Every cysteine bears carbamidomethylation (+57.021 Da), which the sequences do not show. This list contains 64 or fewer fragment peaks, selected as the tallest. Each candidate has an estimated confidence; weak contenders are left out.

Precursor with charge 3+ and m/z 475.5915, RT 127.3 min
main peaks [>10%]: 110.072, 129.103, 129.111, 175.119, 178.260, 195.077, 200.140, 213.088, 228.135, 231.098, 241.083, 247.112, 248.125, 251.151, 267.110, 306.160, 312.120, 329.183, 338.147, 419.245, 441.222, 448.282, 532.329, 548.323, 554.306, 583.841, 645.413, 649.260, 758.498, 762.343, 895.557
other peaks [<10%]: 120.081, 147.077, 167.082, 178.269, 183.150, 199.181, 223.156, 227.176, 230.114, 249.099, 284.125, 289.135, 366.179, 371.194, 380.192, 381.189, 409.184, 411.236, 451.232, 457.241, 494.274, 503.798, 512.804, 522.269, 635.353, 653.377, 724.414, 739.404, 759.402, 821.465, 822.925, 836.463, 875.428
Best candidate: EEAAEHLLLIMR
Assignment confidence: very strong, 99%
Close rivals: nothing close
Calculated monoisotopic mass: 1423.7493 Da
From protein: Thioredoxin (trxA2, Q2K362)
Taxon: Rhizobium etli
Precursor neutral mass: 1423.753 Da
Residues the ladder does not order: none
Fragment annotation: 110.072 imm H, 175.119 y1, 199.181 int. LL-CO, 223.156 int. HL-CO, 227.176 int. LL, 231.098 a2, 241.083 b2-H2O, 249.099 int. EH-H2O, 251.151 int. HL, 267.110 int. EH, 289.135 y2-NH3, 306.160 y2, 312.120 b3-H2O, 338.147 int. AEH, 380.192 int. EHL, 409.184 int. AAEH, 419.245 y3, 448.282 y7²⁺, 451.232 int. AEHL, 503.798 y8-H2O²⁺, 512.804 y8²⁺, 532.329 y4, 548.323 y9²⁺, 583.841 y10²⁺, 645.413 y5, 649.260 b6-H2O, 758.498 y6, 762.343 b7-H2O, 875.428 b8-H2O, 895.557 y7

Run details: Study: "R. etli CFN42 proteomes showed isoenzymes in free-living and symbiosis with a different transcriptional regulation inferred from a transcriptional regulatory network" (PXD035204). Species sampled: Rhizobium etli CFN 42. The sample: strain: CFN42; material: free-living cells; setting: free-living culture; time: 6 h growth; medium: minimal medium with ammonium chloride and succinate. Protease used: trypsin. The mass spectrometer used was LTQ, with HCD as the fragmentation method.